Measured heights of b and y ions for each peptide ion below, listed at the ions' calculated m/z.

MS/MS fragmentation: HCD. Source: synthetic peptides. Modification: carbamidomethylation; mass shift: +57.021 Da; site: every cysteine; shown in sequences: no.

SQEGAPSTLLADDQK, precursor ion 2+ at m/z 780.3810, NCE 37
147.113  11% [y1] | 216.098  100% [b2] | 275.171  27% [y2] | 345.140  16% [b3] | 390.198  11% [y3] | 402.162  15% [b4] | 473.199  10% [b5] | 505.225  28% [y4] |
576.262  49% [y5] | 689.346  38% [y6] | 802.430  10% [y7] | 903.478  9% [y8] | 990.510  12% [y9] | 1087.563  79% [y10] | 1215.622  15% [y12]

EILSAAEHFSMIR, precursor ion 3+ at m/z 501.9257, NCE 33
175.119  15% [y1] | 243.134  12% [b2] | 288.203  3% [y2] | 395.705  43% [y6^2] | 419.243  5% [y3] | 460.226  11% [y7^2] | 495.745  36% [y8^2] | 499.751  4% [b9^2] |
506.276  30% [y4] | 531.263  43% [y9^2] | 574.779  100% [y10^2] | 631.322  34% [y11^2] | 653.344  47% [y5] | 790.403  32% [y6] | 919.445  13% [y7] | 990.483  10% [y8] |
998.494  3% [b9] | 1061.520  5% [y9] | 1148.552  2% [y10]

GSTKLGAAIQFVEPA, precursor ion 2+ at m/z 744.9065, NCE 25
187.108  100% [y2] | 316.150  8% [y3] | 464.267  5% [b10^2] | 487.287  2% [b5] | 537.801  7% [b11^2] | 587.335  3% [b12^2] | 615.346  2% [b7] | 651.856  2% [b13^2] |
686.383  3% [b8] | 690.346  1% [y6] | 799.467  4% [b9] | 927.526  5% [b10] | 1074.594  3% [b11] | 1173.663  5% [b12] | 1302.705  17% [b13]

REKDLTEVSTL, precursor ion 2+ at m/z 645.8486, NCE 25
233.150  54% [y2] | 320.182  31% [y3] | 419.250  8% [y4] | 436.727  23% [b7^2] | 486.261  100% [b8^2] | 529.273  23% [b4] | 529.777  69% [b9^2] | 580.301  85% [b10^2] |
642.357  15% [b5] | 743.405  15% [b6] | 872.447  38% [b7] | 971.516  85% [b8] | 1058.548  38% [b9]

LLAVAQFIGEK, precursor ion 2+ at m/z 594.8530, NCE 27
147.113  2% [y1] | 227.175  48% [b2] | 298.213  31% [b3] | 333.177  10% [y3] | 396.716  1% [y7^2] | 397.281  5% [b4] | 446.261  6% [y4] | 468.318  1% [b5] |
481.769  3% [y9^2] | 538.311  3% [y10^2] | 593.329  8% [y5] | 721.388  12% [y6] | 743.445  1% [b7] | 792.425  59% [y7] | 891.493  33% [y8] | 962.531  100% [y9] |
1075.615  8% [y10]

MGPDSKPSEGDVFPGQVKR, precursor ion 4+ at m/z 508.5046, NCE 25
175.119  2% [y1] | 189.069  14% [b2] | 286.122  1% [b3] | 303.214  2% [y2] | 342.711  40% [y6^2] | 401.149  2% [b4] | 402.282  2% [y3] | 416.245  13% [y7^2] |
465.780  6% [y8^2] | 472.581  4% [y13^3] | 515.279  1% [y14^3] | 523.293  1% [y9^2] | 530.341  2% [y4] | 544.290  9% [y15^3] | 551.229  4% [b11^2] | 551.804  7% [y10^2] |
582.632  12% [y16^3] | 587.362  7% [y5] | 600.764  4% [b12^2] | 614.983  43% [y17^3] | 616.325  1% [y11^2] | 633.990  100% [y18^3] | 659.841  2% [y12^2] | 684.415  44% [y6] |
708.367  15% [y13^2] | 772.415  1% [y14^2] | 800.361  1% [b8] | 815.931  2% [y15^2] | 831.484  6% [y7] | 873.444  2% [y16^2] | 1101.452  1% [b11]

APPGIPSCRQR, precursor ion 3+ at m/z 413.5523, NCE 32
169.097  10% [b2] | 175.119  7% [y1] | 303.178  1% [y2] | 402.201  16% [y6^2] | 458.743  3% [y7^2] | 487.253  12% [y8^2] | 535.780  100% [y9^2] | 584.306  3% [y10^2] |
803.394  5% [y6]

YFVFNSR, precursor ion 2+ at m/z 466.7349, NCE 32
175.119  6% [y1] | 262.151  3% [y2] | 311.139  25% [b2] | 376.194  11% [y3] | 523.262  55% [y4] | 622.331  100% [y5] | 769.399  24% [y6]

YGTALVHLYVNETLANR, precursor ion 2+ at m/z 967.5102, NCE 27
175.119  13% [y1] | 506.261  23% [b5] | 605.329  15% [b6] | 665.349  41% [y11^2] | 714.883  11% [y12^2] | 731.372  10% [b13^2] | 742.388  32% [b7] | 771.425  15% [y13^2] |
817.416  16% [y7] | 855.472  22% [b8] | 916.485  20% [y8] | 1079.548  83% [y9] | 1117.604  11% [b10] | 1192.632  49% [y10] | 1329.691  100% [y11] | 1428.759  37% [y12]